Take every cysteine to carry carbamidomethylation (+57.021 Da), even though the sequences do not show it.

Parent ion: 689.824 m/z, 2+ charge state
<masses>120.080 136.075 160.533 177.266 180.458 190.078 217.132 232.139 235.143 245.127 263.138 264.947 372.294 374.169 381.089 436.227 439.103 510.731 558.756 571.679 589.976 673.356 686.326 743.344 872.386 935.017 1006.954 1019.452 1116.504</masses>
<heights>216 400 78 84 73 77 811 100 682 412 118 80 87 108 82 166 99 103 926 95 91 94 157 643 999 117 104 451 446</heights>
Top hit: YVPFEGSYGFGR
Certainty: 0.99
Not ruled out: none
Mods: none; Elemental formula: C66H87N15O18; Calculated mass: 1377.6354 Da; Cleavages seen: 7 of 11; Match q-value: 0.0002; Measured neutral mass: 1377.633 Da
Interpreted peaks: 232.139 = y2 | 436.227 = y4 | 686.326 = y6 | 743.344 = y7 | 872.386 = y8 | 1019.452 = y9 | 1116.504 = y10 | 558.756 = y10++ | 263.138 = b2 | 245.127 = b2-H2O | 235.143 = a2 | 374.169 = int. PFE | 120.080 = imm F | 136.075 = imm Y

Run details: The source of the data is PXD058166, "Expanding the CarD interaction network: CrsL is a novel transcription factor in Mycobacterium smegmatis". Species: Mycolicibacterium smegmatis. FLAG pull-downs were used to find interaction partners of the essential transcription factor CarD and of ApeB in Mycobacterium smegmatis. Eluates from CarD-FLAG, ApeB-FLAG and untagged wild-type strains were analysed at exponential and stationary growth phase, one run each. Cleaved with trypsin. MS instrument: Orbitrap Fusion Lumos | fragmentation: HCD.